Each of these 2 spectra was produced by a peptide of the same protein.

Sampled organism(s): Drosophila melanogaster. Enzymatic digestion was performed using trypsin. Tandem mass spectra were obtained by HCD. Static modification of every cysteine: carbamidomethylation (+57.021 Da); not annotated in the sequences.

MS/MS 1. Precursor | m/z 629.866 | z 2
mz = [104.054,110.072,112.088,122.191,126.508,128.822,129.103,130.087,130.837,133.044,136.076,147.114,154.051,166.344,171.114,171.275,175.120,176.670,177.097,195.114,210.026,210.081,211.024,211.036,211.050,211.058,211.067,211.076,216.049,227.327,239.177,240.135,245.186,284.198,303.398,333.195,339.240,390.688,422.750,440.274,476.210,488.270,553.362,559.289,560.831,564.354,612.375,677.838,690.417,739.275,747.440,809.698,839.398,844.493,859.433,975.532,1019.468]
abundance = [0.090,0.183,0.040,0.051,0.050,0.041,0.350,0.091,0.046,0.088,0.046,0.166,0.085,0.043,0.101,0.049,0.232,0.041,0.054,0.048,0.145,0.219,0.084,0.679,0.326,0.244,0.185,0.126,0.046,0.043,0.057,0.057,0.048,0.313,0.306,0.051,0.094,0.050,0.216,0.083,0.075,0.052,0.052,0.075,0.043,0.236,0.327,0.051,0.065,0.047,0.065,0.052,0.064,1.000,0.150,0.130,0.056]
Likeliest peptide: IGIMPGHIHKR (confident, 99%)
Fragment assignments: y1 175.12, y3 440.27, y4 553.36, y5 690.42, y6 747.44, y7 844.49, y7²⁺ 422.75, y8 975.53, y8²⁺ 488.27, b2 171.11, b3 284.20, imm M 104.05, imm H 110.07, imm R-NH3 112.09

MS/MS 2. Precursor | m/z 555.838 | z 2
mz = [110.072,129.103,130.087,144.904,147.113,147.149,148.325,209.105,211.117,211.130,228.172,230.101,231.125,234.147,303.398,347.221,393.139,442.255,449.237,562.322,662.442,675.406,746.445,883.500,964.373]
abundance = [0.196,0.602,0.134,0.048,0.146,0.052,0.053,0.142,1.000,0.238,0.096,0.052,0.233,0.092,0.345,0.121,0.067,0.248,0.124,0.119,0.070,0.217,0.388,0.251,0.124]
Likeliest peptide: VKHALISQSK (confident, 99%)
Fragment assignments: y1 147.11, y2 234.15, y4 449.24, y5 562.32, y6 675.41, y7 746.45, y8 883.50, y8²⁺ 442.26, b2 228.17, b6 662.44, y1-H2O 129.10, y1-NH3 130.09, b3-H2O 347.22, int(HA) 209.11, imm H 110.07

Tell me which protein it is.
Succinate--CoA ligase [ADP/GDP-forming] subunit alpha, mitochondrial (Scsalpha1, Q94522).

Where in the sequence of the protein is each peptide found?
VKHALISQSK (137-146), IGIMPGHIHKR (165-175).

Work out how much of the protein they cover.
Of the 328 residues in the protein, the peptides cover 21, or 6%.